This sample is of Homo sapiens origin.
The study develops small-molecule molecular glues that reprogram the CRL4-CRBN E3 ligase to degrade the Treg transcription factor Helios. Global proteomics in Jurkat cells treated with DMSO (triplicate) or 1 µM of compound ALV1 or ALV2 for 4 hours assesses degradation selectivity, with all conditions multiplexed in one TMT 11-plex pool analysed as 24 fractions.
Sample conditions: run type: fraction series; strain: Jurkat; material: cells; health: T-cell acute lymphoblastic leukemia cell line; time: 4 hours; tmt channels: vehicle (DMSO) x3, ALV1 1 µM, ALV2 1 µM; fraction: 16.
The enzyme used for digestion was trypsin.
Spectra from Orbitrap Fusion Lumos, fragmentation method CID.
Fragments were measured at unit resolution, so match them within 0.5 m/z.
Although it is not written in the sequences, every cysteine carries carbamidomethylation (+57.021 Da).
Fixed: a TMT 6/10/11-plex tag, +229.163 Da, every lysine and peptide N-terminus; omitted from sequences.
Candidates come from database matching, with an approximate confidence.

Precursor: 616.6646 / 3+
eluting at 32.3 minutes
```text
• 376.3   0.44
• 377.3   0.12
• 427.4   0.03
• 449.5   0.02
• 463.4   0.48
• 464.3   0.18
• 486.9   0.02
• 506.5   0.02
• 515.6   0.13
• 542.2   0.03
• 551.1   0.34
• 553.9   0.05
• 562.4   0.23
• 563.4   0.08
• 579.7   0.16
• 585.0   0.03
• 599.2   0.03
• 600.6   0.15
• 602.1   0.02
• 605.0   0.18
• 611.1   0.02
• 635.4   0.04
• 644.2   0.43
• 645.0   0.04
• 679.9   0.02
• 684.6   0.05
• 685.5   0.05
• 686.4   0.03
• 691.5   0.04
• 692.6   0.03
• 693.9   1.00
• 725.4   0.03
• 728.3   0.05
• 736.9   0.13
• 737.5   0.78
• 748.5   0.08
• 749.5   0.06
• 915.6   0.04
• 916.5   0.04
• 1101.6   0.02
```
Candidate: SPEAATEGGAGEVSK
Probability: 99%
Competing matches: n/a
Theoretical neutral mass: 1846.9678 Da
Backbone bonds with an ion: 9 of 14
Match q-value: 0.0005
Order not fixed by the main ion series: S1-A5, T6-E7
Assignments:
y1: 376.3
y1 iso1: 377.3
y2: 463.4
y2 iso1: 464.3
b8^2+: 486.9
b9-H2O^2+: 506.5
b9^2+: 515.6
b10^2+: 551.1
y3: 562.4
y3 iso1: 563.4
b11^2+: 579.7
b12^2+: 644.2
b5: 685.5
b5 iso1: 686.4
y4: 691.5
b14^2+: 736.9
y5: 748.5
b7: 915.6